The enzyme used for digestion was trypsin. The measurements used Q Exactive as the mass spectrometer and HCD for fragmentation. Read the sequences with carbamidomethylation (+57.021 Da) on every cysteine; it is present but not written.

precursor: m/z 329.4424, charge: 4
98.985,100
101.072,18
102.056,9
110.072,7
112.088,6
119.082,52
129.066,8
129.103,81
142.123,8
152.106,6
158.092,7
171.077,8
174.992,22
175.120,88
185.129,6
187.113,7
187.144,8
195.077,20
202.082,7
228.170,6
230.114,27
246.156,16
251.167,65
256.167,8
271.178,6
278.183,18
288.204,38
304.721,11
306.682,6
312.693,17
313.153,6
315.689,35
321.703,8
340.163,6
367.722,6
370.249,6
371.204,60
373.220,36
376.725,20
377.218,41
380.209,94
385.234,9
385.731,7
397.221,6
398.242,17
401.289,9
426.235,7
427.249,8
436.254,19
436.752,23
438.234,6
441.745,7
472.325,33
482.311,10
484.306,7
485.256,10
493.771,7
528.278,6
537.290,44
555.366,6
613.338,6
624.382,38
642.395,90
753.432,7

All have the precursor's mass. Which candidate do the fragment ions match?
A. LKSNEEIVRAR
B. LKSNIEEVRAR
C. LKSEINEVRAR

It is B, LKSNIEEVRAR. Series b and y, matched ions: 6 for A, 8 for B and 6 for C.

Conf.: very strong, 99%
Peak labels: 102.056 is imm. E, 112.088 is imm. R-NH3, 158.092 is y1-NH3, 175.120 is y1, 246.156 is y2, 251.167 is y4 2+, 306.682 is y5-H2O 2+, 315.689 is y5 2+, 371.204 is y6-H2O 2+, 380.209 is y6 2+, 385.234 is y3-NH3, 426.235 is b4-NH3, 436.752 is y7 2+, 485.256 is y8-NH3 2+, 493.771 is y8 2+, 537.290 is y9 2+, 613.338 is y5-NH3